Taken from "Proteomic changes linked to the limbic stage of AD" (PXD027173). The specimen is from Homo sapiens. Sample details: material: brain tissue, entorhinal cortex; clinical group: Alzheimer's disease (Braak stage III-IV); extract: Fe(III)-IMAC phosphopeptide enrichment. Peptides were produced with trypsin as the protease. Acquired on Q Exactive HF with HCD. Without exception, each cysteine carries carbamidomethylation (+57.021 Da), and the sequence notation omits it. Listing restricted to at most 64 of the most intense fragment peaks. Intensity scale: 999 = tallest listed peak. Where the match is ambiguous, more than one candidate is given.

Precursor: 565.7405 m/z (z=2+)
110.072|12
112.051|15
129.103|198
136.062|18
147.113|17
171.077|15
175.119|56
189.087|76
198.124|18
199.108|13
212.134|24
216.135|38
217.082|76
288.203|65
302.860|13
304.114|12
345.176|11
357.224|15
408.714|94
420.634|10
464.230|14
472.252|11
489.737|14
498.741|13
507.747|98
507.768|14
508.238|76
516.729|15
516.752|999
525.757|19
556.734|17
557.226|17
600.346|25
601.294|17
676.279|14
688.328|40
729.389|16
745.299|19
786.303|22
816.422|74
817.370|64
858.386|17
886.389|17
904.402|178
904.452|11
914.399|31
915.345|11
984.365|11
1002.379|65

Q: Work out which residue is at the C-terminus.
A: It is arginine (R).

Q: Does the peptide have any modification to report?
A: Yes, specifically phosphorylation on S7.

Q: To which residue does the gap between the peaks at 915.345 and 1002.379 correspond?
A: The observed gap, 87.034, agrees with the residue mass of serine (S), 87.032.

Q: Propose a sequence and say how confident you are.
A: KSESEDS[+79.9663]IR
Match probability: 99%

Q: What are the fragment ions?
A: 516.752 is p-98^2+; 904.402 is y8-98; 189.087 is SE-28 internal; 217.082 is SE internal; 1002.379 is y8; 288.203 is y2; 817.370 is y7-98; 175.119 is y1; 688.328 is y6-98; 216.135 is b2; 786.303 is y6; 745.299 is b7-98; 198.124 is b2-18; 556.734 is p-18^2+; 601.294 is y5-98; 557.226 is p-17^2+; 858.386 is b8-98; 357.224 is y3-98; 676.279 is b6; 199.108 is b2-17; 304.114 is SES internal; 472.252 is y4-98; 984.365 is y8-18; 915.345 is y7; 345.176 is b3

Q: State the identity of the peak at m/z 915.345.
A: The m/z 915.345 peak is y7, meaning the last 7 residues (ESEDSIR), charge 1+.

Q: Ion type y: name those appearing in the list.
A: y1, y2, y6, y7 and y8.

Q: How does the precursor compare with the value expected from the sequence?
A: +1.1 ppm, based on a calculated m/z of 565.7399.

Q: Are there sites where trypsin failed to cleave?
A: Yes, 1; the enzyme did not cut after K1.